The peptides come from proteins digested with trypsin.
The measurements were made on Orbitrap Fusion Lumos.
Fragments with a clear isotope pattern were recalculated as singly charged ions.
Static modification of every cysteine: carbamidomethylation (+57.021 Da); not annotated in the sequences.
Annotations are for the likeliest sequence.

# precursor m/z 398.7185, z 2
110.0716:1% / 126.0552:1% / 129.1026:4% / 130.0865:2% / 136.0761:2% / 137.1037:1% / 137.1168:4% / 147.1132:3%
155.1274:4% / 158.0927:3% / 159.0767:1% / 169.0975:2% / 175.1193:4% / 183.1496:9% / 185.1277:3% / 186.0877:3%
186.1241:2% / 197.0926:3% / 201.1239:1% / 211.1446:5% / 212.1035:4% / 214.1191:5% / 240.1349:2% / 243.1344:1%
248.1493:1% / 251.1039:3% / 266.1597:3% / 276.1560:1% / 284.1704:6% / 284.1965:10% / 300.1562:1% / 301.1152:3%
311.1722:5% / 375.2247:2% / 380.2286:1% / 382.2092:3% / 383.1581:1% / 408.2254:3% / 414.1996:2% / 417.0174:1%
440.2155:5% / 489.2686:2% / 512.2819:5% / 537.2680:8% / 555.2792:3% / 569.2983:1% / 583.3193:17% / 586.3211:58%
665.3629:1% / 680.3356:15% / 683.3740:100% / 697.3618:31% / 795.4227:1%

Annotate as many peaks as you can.
155.1274 y(1) +K[Label:13C(6)15N(2)]; 284.1704 y(2) +E; 512.2819 y(4) +DI; 583.3193 y(5) +A; 697.3618 y(6) +N; 214.1191 b(2) +VN; 137.1168 y(1)-H2O; 266.1597 y(2)-H2O; 380.2286 y(3)-NH3; 680.3356 y(6)-NH3; 197.0926 b(2)-NH3; 383.1581 b(4)-NH3; 186.1241 a(2); 300.1562 internal ADI; 301.1152 internal NAD; 414.1996 internal NADI

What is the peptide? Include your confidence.
1) VNADIEK[Label:13C(6)15N(2)]: firm, 99%

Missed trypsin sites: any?
None present.

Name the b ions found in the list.
b2.